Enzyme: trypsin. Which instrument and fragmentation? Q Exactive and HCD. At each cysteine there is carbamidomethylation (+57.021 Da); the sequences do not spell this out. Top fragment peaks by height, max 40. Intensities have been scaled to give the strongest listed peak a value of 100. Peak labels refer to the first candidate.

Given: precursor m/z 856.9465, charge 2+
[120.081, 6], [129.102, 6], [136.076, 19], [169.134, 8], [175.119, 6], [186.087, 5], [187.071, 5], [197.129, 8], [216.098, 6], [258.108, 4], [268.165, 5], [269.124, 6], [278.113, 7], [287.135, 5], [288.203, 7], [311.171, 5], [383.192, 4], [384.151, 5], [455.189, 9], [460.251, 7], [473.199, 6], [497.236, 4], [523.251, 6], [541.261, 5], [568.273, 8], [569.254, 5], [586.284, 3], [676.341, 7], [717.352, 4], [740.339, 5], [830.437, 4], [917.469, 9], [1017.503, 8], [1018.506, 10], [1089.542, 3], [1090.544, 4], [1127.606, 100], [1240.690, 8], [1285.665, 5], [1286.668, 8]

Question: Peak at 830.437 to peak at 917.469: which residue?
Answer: Observed 87.032, residue mass 87.032, matched to serine (S).

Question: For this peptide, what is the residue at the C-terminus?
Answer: Residue: arginine (R).

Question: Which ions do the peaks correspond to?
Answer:
175.119,y(1)
460.251,y(4)
717.352,y(6)
830.437,y(7)
917.469,y(8)
1127.606,y(10)
1240.690,y(11)
187.071,b(2)
258.108,b(3)
473.199,b(5)
586.284,b(6)
287.135,y(2)-NH3
455.189,b(5)-H2O
568.273,b(6)-H2O
569.254,b(6)-NH3
186.087,int(AN)
216.098,int(NT)

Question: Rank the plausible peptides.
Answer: ADANTLPLSLQEGVER
Posterior probability: 99%

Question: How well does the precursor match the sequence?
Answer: The m/z calculates to 856.9443, so the error is +2.5 ppm.

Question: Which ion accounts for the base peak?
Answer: You are looking at y(10) at m/z 1127.606, which corresponds to the last 10 residues (PLSLQEGVER), charge 1+.

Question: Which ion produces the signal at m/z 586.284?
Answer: At m/z 586.284: b(6), corresponding to the first 6 residues (ADANTL), charge 1+.